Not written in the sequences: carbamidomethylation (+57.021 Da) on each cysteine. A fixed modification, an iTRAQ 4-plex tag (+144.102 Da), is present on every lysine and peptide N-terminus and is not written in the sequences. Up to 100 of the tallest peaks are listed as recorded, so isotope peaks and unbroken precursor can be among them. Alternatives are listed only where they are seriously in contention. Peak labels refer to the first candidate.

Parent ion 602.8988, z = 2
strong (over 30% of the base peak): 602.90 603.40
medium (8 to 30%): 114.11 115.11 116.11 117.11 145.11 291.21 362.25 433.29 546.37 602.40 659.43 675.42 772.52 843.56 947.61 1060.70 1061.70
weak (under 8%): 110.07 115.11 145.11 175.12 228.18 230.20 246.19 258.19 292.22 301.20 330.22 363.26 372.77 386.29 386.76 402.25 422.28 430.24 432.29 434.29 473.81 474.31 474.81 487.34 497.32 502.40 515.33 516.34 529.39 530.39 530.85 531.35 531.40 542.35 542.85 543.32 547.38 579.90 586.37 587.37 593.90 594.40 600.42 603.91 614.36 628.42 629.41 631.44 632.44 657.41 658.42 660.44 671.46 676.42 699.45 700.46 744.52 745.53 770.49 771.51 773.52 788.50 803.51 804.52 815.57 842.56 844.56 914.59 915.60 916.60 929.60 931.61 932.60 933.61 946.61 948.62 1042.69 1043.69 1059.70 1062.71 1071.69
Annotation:
m/z 114.11: tag reporter
m/z 115.11: tag reporter
m/z 115.11: tag reporter
m/z 116.11: tag reporter
m/z 117.11: tag reporter
m/z 145.11: tag ion
m/z 230.20: a_1+
m/z 258.19: b_1+
m/z 291.21: y_1+
m/z 292.22: y_1+ M+1
m/z 362.25: y_2+
m/z 363.26: y_2+ M+1
m/z 386.76: b_4++
m/z 402.25: internal KE
m/z 422.28: b_5++
m/z 433.29: y_3+
m/z 434.29: y_3+ M+1
m/z 474.31: y_6++
m/z 474.81: y_6++ M+1
m/z 497.32: internal KEI-H2O
m/z 502.40: a_2+
m/z 515.33: internal KEI
m/z 516.34: internal KEI M+1
m/z 530.39: b_2+
m/z 531.40: b_2+ M+1
m/z 546.37: y_4+
m/z 547.38: y_4+ M+1
m/z 586.37: internal KEIA
m/z 587.37: internal KEIA M+1
m/z 593.90: prec-H2O++
m/z 594.40: prec-H2O++ M+1
m/z 602.90: prec++
m/z 603.40: prec++ M+1
m/z 603.91: prec++ M+2
m/z 631.44: a_3+
m/z 632.44: a_3+ M+1
m/z 657.41: y_5-H2O+
m/z 659.43: b_3+
m/z 660.44: b_3+ M+1
m/z 675.42: y_5+
m/z 676.42: y_5+ M+1
m/z 744.52: a_4+
m/z 745.53: a_4+ M+1
m/z 772.52: b_4+
m/z 773.52: b_4+ M+1
m/z 815.57: a_5+
m/z 843.56: b_5+
m/z 844.56: b_5+ M+1
m/z 914.59: b_6+
m/z 915.60: b_6+ M+1
m/z 916.60: b_6+ M+2
m/z 929.60: y_6-H2O+
m/z 947.61: y_6+
m/z 948.62: y_6+ M+1
Putative peptide: IKEIAAK [very likely, 90%]
Calculated monoisotopic mass: 1203.7916 Da; Precursor mass error: -7.1 ppm; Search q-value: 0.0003; Precursor neutral mass: 1203.783 Da; Order not fixed by the main ion series: none

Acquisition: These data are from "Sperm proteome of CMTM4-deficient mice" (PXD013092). Sampled organism(s): Mus musculus. Cleaved with trypsin. Note that the instrument was Q Exactive.